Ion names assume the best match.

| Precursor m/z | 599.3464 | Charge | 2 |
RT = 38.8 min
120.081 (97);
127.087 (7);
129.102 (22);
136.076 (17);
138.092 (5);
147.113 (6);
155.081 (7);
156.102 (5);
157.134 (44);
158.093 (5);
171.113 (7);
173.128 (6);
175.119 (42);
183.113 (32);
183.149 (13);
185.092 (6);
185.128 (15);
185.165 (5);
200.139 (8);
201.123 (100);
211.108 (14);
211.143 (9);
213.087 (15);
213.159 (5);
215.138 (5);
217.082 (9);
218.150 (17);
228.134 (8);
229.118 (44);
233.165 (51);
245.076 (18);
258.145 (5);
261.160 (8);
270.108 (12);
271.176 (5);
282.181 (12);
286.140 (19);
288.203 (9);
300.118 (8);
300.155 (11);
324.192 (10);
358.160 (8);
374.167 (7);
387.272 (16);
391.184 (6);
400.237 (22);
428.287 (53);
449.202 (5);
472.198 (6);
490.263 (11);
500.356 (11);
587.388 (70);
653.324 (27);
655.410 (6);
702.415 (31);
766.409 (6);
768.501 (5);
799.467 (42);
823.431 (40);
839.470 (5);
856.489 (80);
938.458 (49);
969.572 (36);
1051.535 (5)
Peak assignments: y1 +R at 175.12; y2 +L at 288.20; y3 +V at 387.27; y4 +I at 500.36; y5 +S at 587.39; y6 +D at 702.42; y7 +P at 799.47; y7++ at 400.24; y8 +G at 856.49; y9 +L at 969.57; b2 +EV at 229.12; y1-NH3 at 158.09; y2-NH3 at 271.18; y8-NH3 at 839.47; b2-H2O at 211.11; b3-H2O at 324.19; a2 at 201.12; internal GP-CO at 127.09; internal GP at 155.08; internal LG at 171.11; internal PD-CO at 185.09; internal VL-CO at 185.17; internal PD at 213.09; internal VL at 213.16; internal GPD at 270.11; internal PDS at 300.12
Possible sequences: {"EVLGPDSIVLR": "99%"}
PTMs: none; Chemical formula: C53H92N14O17; Calculated monoisotopic mass: 1196.6765 Da; Protein match: CENP-V/GFA domain-containing protein (AA0117_g12246, A0A177DCA8); Protein positions: 91-101; Measured neutral mass: 1196.678 Da; Specificity: one end was not made by the enzyme; Residues whose order the peaks leave open: E1-V2

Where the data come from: Live conidia washed in ammonium bicarbonate, shaved with trypsin for 5 min, filtered and dried; secreted proteins purified by C4 SPE and digested. Nano-RSLC C18 reversed-phase, Q Exactive Plus/HF, positive mode, Top10 DDA with HCD. Sample conditions: organism: Alternaria alternata; material: resting conidia. Proteolysis: trypsin.